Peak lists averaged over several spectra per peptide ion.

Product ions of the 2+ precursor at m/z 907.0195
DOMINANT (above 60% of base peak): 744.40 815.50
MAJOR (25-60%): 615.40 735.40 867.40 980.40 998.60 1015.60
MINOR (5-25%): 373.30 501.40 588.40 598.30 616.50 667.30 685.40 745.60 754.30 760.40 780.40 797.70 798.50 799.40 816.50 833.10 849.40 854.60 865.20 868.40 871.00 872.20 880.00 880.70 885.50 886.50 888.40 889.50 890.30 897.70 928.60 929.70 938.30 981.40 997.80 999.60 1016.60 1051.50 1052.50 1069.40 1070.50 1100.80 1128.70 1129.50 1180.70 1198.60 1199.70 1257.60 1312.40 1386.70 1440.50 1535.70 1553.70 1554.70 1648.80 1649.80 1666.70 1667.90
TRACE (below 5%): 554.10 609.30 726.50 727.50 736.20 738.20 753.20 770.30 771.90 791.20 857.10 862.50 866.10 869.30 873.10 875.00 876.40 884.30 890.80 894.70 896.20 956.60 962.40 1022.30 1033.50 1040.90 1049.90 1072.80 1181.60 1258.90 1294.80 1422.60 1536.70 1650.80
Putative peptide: LSELIINNTAEELLIK
Match probability: 70%
Also possible: nothing close
Fragment ions: 373.30: y3 +LIK, 615.40: y5 +EL, 744.40: y6 +E, 815.50: y7 +A, 1257.60: y11, 998.60: b9, 1069.40: b10 +A, 1198.60: b11 +E, 1440.50: b13 +EL, 1553.70: b14 +L, 1666.70: b15 +I, 598.30: y5-NH3, 980.40: b9-H2O, 1051.50: b10-H2O, 1180.70: b11-H2O, 1422.60: b13-H2O, 1535.70: b14-H2O, 1648.80: b15-H2O, 616.50: y5 iso1, 745.60: y6 iso1, 816.50: y7 iso1, 999.60: b9 iso1, 1070.50: b10 iso1, 1199.70: b11 iso1, 1554.70: b14 iso1

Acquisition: The sample comes from Rattus norvegicus. How were the ions fragmented? By CID. Fragments were measured at unit resolution, so match them within 0.5 m/z.